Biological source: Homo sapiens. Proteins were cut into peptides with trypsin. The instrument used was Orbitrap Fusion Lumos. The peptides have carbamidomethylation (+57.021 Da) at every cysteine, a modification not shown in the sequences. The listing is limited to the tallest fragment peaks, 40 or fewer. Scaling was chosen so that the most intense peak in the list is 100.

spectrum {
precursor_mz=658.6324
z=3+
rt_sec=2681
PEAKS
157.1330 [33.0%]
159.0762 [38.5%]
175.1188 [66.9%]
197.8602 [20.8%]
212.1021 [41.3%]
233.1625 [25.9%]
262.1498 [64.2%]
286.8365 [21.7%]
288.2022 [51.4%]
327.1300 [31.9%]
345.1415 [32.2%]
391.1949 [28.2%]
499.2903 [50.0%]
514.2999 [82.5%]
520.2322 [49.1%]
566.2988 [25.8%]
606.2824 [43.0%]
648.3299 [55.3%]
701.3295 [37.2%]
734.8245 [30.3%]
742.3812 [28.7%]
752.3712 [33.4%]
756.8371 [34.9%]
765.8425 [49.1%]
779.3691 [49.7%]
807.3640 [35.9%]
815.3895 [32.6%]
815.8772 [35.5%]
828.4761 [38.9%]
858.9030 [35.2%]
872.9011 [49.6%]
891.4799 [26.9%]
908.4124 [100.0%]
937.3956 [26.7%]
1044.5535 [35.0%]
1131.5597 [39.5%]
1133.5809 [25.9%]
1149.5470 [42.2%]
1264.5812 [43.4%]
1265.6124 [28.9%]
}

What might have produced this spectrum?
GTADVT(+27.99)HDLQEMKEESR
Chance of being right: 90%

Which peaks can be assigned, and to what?
b_2 (159.0762), y_1 (175.1188), b_3-H2O (212.1021), y_2 (262.1498), b_4-H2O (327.1300), b_4 (345.1415), y_3 (391.1949), y_4 (520.2322), y_5 (648.3299), y_11++ (701.3295), y_12-H2O++ (756.8371), y_12++ (765.8425), y_6 (779.3691), y_13++ (815.3895), y_14++ (872.9011), y_7 (908.4124), y_9-H2O (1131.5597), y_9 (1149.5470), y_10 (1264.5812)

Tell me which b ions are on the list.
b2 and b4.